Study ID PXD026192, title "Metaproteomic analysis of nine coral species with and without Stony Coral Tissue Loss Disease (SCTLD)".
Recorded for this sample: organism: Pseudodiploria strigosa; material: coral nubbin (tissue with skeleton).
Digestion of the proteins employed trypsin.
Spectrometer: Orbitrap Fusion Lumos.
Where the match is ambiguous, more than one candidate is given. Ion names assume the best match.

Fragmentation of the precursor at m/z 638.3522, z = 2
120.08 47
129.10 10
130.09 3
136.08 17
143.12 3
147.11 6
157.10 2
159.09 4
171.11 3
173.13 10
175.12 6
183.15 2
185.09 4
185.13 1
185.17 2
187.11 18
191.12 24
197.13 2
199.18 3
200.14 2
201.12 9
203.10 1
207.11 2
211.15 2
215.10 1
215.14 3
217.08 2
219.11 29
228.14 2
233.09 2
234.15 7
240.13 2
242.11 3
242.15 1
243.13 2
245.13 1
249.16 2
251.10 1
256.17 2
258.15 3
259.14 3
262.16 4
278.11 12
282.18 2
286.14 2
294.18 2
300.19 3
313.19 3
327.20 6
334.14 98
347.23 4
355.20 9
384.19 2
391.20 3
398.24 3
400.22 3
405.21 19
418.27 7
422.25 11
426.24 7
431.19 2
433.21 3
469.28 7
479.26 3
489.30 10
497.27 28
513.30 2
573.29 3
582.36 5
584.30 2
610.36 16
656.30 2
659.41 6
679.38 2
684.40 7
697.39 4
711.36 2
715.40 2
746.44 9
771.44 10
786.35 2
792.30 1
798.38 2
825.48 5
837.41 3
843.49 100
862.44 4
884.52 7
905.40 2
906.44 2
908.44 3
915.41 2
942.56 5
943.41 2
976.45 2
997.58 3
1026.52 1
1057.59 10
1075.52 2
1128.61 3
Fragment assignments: y_1 +K = 147.11, y_3 +VT = 347.23, y_4 +A = 418.27, y_5 +A = 489.30, y_7 +GI = 659.41, y_8 +S = 746.44, y_9 +P = 843.49, y_9++ = 422.25, y_10 +V = 942.56, y_11 +D = 1057.59, b_2 +FA = 219.11, b_3 +D = 334.14, b_4 +V = 433.21, y_1-H2O = 129.10, y_1-NH3 = 130.09, y_9-H2O = 825.48, b_7-H2O = 656.30, a_2 = 191.12, a_4 = 405.21, internal GI-CO = 143.12, internal PS-CO = 157.10, internal GI = 171.11, internal VT-CO = 173.13, internal PS = 185.09, internal IA = 185.13, internal DV-CO = 187.11, internal VP = 197.13, internal VT = 201.12, internal DV = 215.10, internal SGI-H2O = 240.13, internal PSG = 242.11, internal GIA = 242.15, internal IAA = 256.17, internal SGI = 258.15, internal ADV = 286.14, internal GIAA = 313.19, internal PSGI = 355.20, internal PSGIA = 426.24, internal PSGIAA = 497.27, immonium F = 120.08
Candidates:
* FADVPSGIAAVTK [99%]
Modified residues: none; Chemical formula: C58H94N14O18; Mass error: +2.2 ppm; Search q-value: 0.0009; Residues the ladder does not order: F1-A2, G7-I8, V11-T12